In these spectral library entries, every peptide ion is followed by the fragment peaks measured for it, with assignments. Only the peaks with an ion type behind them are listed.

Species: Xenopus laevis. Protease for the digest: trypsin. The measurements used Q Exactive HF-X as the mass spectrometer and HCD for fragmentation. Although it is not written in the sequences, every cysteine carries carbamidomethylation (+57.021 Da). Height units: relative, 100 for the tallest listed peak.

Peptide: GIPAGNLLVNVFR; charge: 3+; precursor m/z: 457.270
143.118|95 [a2]
171.113|22 [b2]
175.118|30 [y1]
305.160|18 [y2-NH3]
322.187|16 [y2]
535.298|100 [y4]
634.368|92 [y5]
747.450|23 [y6]
1031.601|21 [y9]
Chance of being right: 0.98

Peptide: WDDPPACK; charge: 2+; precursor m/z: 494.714
129.102|12 [y1-H2O]
130.086|5 [y1-NH3]
133.043|4 [Imm-C(cam)]
147.113|11 [y1]
159.092|47 [Imm-W]
266.150|3 [int PPA]
286.646|7 [y5 2+]
302.114|3 [b2]
307.143|10 [y2]
329.128|3 [int PAC]
378.180|3 [y3]
475.233|23 [y4]
486.200|3 [p-NH3 2+]
572.286|100 [y5]
687.313|4 [y6]
802.340|5 [y7]
Chance of being right: 0.99

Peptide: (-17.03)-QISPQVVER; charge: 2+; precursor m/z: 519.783
101.071|8 [Imm-Q]
157.097|12 [int SP-CO]
158.092|2 [y1-NH3]
167.081|2 [int SP-H2O]
175.119|44 [y1]
183.113|2 [int IS-H2O]
185.092|13 [int SP]
197.128|25 [a2]
198.123|10 [int PQ-CO]
201.123|4 [int IS]
225.123|8 [b2]
226.118|79 [int PQ]
229.118|3 [int VE]
284.160|2 [a3]
286.152|2 [y2-H2O]
287.135|7 [y2-NH3]
304.161|41 [y2]
306.677|9 [y5-H2O 2+]
312.155|17 [b3]
313.150|12 [int SPQ]
315.682|2 [y5 2+]
325.186|13 [int PQV]
355.694|38 [y6-NH3 2+]
364.208|100 [y6 2+]
386.201|4 [y3-NH3]
391.195|2 [b4-H2O]
398.717|2 [y7-H2O 2+]
403.230|91 [y3]
407.724|8 [y7 2+]
412.218|3 [int SPQV]
424.254|2 [int PQVV]
426.235|9 [int ISPQ]
485.270|2 [y4-NH3]
502.298|97 [y4]
537.265|8 [b5]
612.346|4 [y5-H2O]
613.330|26 [y5-NH3]
630.356|59 [y5]
636.334|4 [b6]
727.409|79 [y6]
814.440|10 [y7]
Chance of being right: 0.99

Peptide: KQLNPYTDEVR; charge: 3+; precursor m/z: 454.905
101.071|4 [Imm-Q]
102.055|4 [Imm-E]
120.081|7 [b2-H2O 2+]
136.076|78 [Imm-Y]
158.092|8 [y1-NH3]
175.119|22 [y1]
217.082|5 [int TD]
240.133|4 [b2-NH3]
242.150|4 [int QL]
257.160|8 [b2]
274.187|35 [y2]
301.639|13 [y5-NH3 2+]
346.124|7 [int TDE]
370.244|7 [b3]
385.218|4 [y3-H2O]
403.230|26 [y3]
431.210|7 [y7-H2O 2+]
467.261|56 [b4-NH3]
484.287|48 [b4]
518.256|28 [y4]
564.312|5 [b5-NH3]
581.341|21 [b5]
601.294|4 [y5-H2O]
619.304|100 [y5]
764.357|11 [y6-H2O]
782.370|11 [y6]
861.409|7 [y7-H2O]
Chance of being right: 0.99

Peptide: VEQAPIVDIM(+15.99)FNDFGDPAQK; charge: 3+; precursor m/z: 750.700
101.072|23 [Imm-Q]
102.056|11 [Imm-E]
120.081|36 [Imm-F]
129.103|13 [y1-H2O]
130.087|8 [y1-NH3]
147.114|13 [y1]
169.098|5 [int AP]
172.109|5 [int QA-CO]
183.150|22 [int PI-CO]
200.104|8 [int QA]
201.124|30 [a2]
211.145|18 [int PI]
229.120|30 [b2]
240.099|12 [int EQ-H2O]
257.162|6 [y2-H2O]
258.110|5 [int EQ]
258.146|11 [y2-NH3]
261.127|5 [int IM(+15.99)]
275.172|9 [y2]
282.183|8 [int API]
297.157|16 [int QAP]
310.214|10 [int PIV]
329.147|5 [int EQA]
346.210|9 [y3]
357.178|39 [b3]
376.155|16 [int DIM(+15.99)]
425.241|32 [int PIVD]
428.216|17 [b4]
443.263|100 [y4]
538.325|9 [int PIVDI]
615.318|19 [y6]
638.354|6 [b6]
643.279|15 [y11 2+]
737.427|6 [b7]
762.379|21 [y7]
852.446|8 [b8]
877.409|19 [y8]
911.939|5 [y16 2+]
991.455|18 [y9]
1138.517|21 [y10]
1221.565|8 [y11-CH4SO]
1513.673|5 [y13]
Chance of being right: 0.99